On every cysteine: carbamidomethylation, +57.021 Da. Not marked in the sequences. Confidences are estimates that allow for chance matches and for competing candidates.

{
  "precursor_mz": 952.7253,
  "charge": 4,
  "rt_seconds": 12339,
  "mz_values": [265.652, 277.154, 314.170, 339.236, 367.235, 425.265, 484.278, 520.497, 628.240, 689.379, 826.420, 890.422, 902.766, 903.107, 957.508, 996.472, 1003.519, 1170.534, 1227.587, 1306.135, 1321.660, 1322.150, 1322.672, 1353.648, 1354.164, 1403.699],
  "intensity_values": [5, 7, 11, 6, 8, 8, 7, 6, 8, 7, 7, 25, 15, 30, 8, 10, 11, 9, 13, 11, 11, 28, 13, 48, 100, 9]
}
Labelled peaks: {"y3 +LHR": 425.265, "y5 +TY": 689.379, "y7 +CF": 996.472, "y10 +DIE": 1353.648, "y18++": 1170.534, "y22+++": 902.766, "b2 +YI": 277.154, "b8": 890.422, "b9 +L": 1003.519, "int IAE": 314.170, "int LVPG": 367.235, "y22+++ iso1": 903.107}
Likeliest peptide: YIDQGIAELVPGVLFVDEVHM[Oxidation]LDIECFTYLHR
Match probability: 90%
Modified residues: oxidation on M21
Bonds covered: 9 of 31
Protein match: RuvB-like 1 (RUVBL1, Q9Y265)
Location: 286-317
Neutral mass: 3806.872 Da
Residues the ladder does not order: Y1-I2, D3-E8, P11-L14, F15-L22, D23-E25, C26-F27, T28-Y29, L30-R32

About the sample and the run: Organism(s): Homo sapiens. The sample: strain: OVCAR5; material: exosomes from cell culture; health: epithelial ovarian cancer; method: Q Exactive LC-MS/MS. enzyme=trypsin. Precursors were fragmented using HCD.